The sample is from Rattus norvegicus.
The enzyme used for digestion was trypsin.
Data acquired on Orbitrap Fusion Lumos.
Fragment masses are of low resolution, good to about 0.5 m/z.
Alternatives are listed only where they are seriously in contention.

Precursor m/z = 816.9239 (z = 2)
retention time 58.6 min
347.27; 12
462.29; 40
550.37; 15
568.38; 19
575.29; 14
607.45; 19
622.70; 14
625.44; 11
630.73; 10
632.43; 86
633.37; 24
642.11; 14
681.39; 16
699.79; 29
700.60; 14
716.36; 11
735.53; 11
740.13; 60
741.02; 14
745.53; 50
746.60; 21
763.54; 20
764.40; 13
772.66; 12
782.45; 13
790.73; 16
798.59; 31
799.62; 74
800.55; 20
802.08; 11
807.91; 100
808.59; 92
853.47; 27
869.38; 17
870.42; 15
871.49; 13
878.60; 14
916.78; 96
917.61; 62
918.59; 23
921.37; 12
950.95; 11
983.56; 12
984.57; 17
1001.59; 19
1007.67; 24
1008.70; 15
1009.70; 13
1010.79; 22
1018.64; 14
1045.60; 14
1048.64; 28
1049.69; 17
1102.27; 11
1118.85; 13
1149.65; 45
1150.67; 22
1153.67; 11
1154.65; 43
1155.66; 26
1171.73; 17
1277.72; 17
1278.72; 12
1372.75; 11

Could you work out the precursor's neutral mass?
The m/z less the proton mass (1.00728), all multiplied by 2, is 1631.833 Da.

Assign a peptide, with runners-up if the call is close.
1. QGGLQTMTALGIDTAR | 99%

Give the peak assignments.
prec-18(2+) = 807.91, y6 = 632.43, y9 = 917.61, y7 = 745.53, y11 = 1149.65, b12-17 = 1154.65, y4 = 462.29, y10 = 1048.64, b12-17 iso1 = 1155.66, y6 iso1 = 633.37, y9 iso1 = 918.59, y11 iso1 = 1150.67, y7 iso1 = 746.60, b10 = 1001.59, b6-17 = 568.38, y10 iso1 = 1049.69, b12 = 1171.73, b10-17 = 984.57, y12 = 1277.72, y5 or y11(2+) = 575.29, y12 iso1 = 1278.72, y3 = 347.27, b10-18 = 983.56, b7 = 716.36, b12-18 = 1153.67

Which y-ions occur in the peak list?
y3, y4, y6, y7, y9, y10, y11 and y12.